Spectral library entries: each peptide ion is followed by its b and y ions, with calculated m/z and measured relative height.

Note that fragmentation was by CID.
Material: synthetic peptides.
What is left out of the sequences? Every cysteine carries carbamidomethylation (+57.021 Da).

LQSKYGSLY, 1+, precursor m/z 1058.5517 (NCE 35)
295.165 <1> [y2]
329.182 <2> [b3]
382.197 <1> [y3]
439.219 <5> [y4]
457.277 <7> [b4]
602.282 <24> [y5]
620.340 <30> [b5]
677.362 <12> [b6]
730.377 <18> [y6]
764.394 <24> [b7]
817.409 <47> [y7]
877.478 <100> [b8]
945.468 <2> [y8]

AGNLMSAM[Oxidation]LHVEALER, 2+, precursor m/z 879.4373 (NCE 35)
304.162 <1> [y2]
356.193 <1> [b4]
417.246 <6> [y3]
487.233 <33> [b5]
488.283 <10> [y4]
521.744 <1> [b10^2+]
557.290 <2> [y9^2+]
571.278 <3> [b11^2+]
574.265 <6> [b6]
592.808 <3> [y10^2+]
617.325 <21> [y5]
635.800 <5> [b12^2+]
636.324 <2> [y11^2+]
645.302 <7> [b7]
716.394 <7> [y6]
727.860 <10> [b14^2+]
758.387 <2> [y13^2+]
792.338 <3> [b8]
792.381 <3> [b15^2+]
815.408 <100> [y14^2+]
853.453 <4> [y7]
905.422 <2> [b9]
966.537 <5> [y8]
1042.481 <11> [b10]
1113.572 <5> [y9]
1141.549 <30> [b11]
1270.592 <24> [b12]
1271.641 <18> [y11]
1341.629 <20> [b13]
1402.682 <1> [y12]
1454.713 <1> [b14]
1515.766 <2> [y13]
1629.809 <1> [y14]

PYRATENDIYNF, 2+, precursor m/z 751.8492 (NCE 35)
261.123 <3> [b2]
280.129 <12> [y2]
416.701 <1> [b7^2+]
417.224 <9> [b3]
443.193 <14> [y3]
474.215 <16> [b8^2+]
488.262 <3> [b4]
530.757 <17> [b9^2+]
556.277 <6> [y4]
589.309 <8> [b5]
612.288 <17> [b10^2+]
669.310 <100> [b11^2+]
671.304 <2> [y5]
703.323 <1> [y11^2+]
718.352 <10> [b6]
785.346 <2> [y6]
832.395 <8> [b7]
914.389 <1> [y7]
947.422 <23> [b8]
1015.437 <1> [y8]
1060.506 <58> [b9]
1086.474 <2> [y9]
1223.569 <40> [b10]
1242.575 <2> [y10]
1337.612 <1> [b11]
1405.638 <1> [y11]

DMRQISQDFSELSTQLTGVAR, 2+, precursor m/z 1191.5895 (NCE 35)
345.224 <1> [y3]
402.246 <1> [y4]
403.176 <1> [b3]
503.294 <1> [y5]
523.304 <1> [y10^2+]
531.234 <1> [b4]
616.378 <1> [y6]
631.341 <1> [y12^2+]
644.318 <1> [b5]
669.293 <1> [b11^2+]
731.350 <1> [b6]
744.436 <2> [y7]
762.389 <1> [y14^2+]
769.351 <1> [b13^2+]
819.875 <1> [b14^2+]
826.418 <1> [y15^2+]
845.484 <2> [y8]
859.409 <10> [b7]
869.934 <1> [y16^2+]
926.476 <1> [y17^2+]
932.516 <3> [y9]
940.446 <1> [b16^2+]
974.436 <18> [b8]
990.505 <1> [y18^2+]
990.970 <1> [b17^2+]
1019.481 <2> [b18^2+]
1045.600 <7> [y10]
1068.556 <3> [y19^2+]
1069.015 <3> [b19^2+]
1104.534 <3> [b20^2+]
1121.504 <3> [b9]
1134.076 <100> [y20^2+]
1174.643 <9> [y11]
1208.536 <1> [b10]
1261.675 <3> [y12]
1337.579 <4> [b11]
1408.743 <25> [y13]
1450.663 <2> [b12]
1523.770 <2> [y14]
1537.695 <1> [b13]
1638.743 <1> [b14]
1651.829 <1> [y15]
1738.861 <3> [y16]
1766.801 <1> [b15]
1851.945 <2> [y17]
1879.885 <1> [b16]
1980.003 <1> [y18]
1980.933 <1> [b17]

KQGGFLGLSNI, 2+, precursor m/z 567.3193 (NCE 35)
246.145 <15> [y2]
257.161 <3> [b2]
314.182 <3> [b3]
316.182 <14> [b6^2+]
333.177 <20> [y3]
371.204 <8> [b4]
401.235 <18> [b8^2+]
444.751 <20> [b9^2+]
446.261 <12> [y4]
501.772 <100> [b10^2+]
503.282 <36> [y5]
518.272 <40> [b5]
616.366 <23> [y6]
631.356 <43> [b6]
688.378 <30> [b7]
763.435 <9> [y7]
801.462 <71> [b8]
820.456 <8> [y8]
877.478 <9> [y9]
888.494 <42> [b9]
1002.537 <27> [b10]
1005.536 <6> [y10]

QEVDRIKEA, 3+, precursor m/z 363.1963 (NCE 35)
219.098 <1> [y2]
230.642 <1> [y4^2+]
258.108 <1> [b2]
308.692 <3> [y5^2+]
314.656 <1> [b5^2+]
347.193 <1> [y3]
357.177 <100> [b3]
366.206 <2> [y6^2+]
371.198 <1> [b6^2+]
415.740 <6> [y7^2+]
435.246 <1> [b7^2+]
460.277 <1> [y4]
480.261 <1> [y8^2+]
499.767 <1> [b8^2+]
616.378 <1> [y5]
628.305 <1> [b5]
741.389 <1> [b6]

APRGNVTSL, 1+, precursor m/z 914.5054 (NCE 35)
320.182 <1> [y3]
325.198 <13> [b3]
382.220 <3> [b4]
419.250 <1> [y4]
496.263 <8> [b5]
533.293 <8> [y5]
590.314 <3> [y6]
595.331 <6> [b6]
696.379 <9> [b7]
746.416 <100> [y7]
783.411 <35> [b8]
843.468 <10> [y8]

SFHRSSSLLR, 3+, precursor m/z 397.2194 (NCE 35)
175.119 <1> [y1]
186.587 <1> [b3^2+]
201.147 <1> [y3^2+]
235.108 <5> [b2]
244.663 <1> [y4^2+]
264.638 <1> [b4^2+]
288.179 <2> [y5^2+]
288.203 <2> [y2]
308.154 <1> [b5^2+]
331.695 <1> [y6^2+]
351.670 <2> [b6^2+]
372.167 <2> [b3]
401.287 <1> [y3]
409.746 <7> [y7^2+]
451.728 <1> [b8^2+]
478.275 <100> [y8^2+]
488.319 <4> [y4]
508.270 <1> [b9^2+]
528.268 <1> [b4]
551.809 <3> [y9^2+]
575.351 <1> [y5]
615.300 <1> [b5]
662.383 <1> [y6]
702.332 <1> [b6]
789.364 <1> [b7]
818.484 <1> [y7]
902.448 <1> [b8]

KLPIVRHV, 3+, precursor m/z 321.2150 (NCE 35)
118.086 <10> [y1]
170.123 <1> [b3^2+]
206.127 <2> [y3^2+]
242.186 <7> [b2]
255.145 <4> [y2]
255.661 <4> [y4^2+]
312.203 <13> [y5^2+]
339.239 <2> [b3]
354.250 <1> [b6^2+]
360.729 <100> [y6^2+]
411.246 <9> [y3]
417.271 <44> [y7^2+]
422.779 <21> [b7^2+]
452.323 <2> [b4]
510.315 <11> [y4]
551.392 <1> [b5]
623.399 <2> [y5]
707.493 <1> [b6]
720.452 <1> [y6]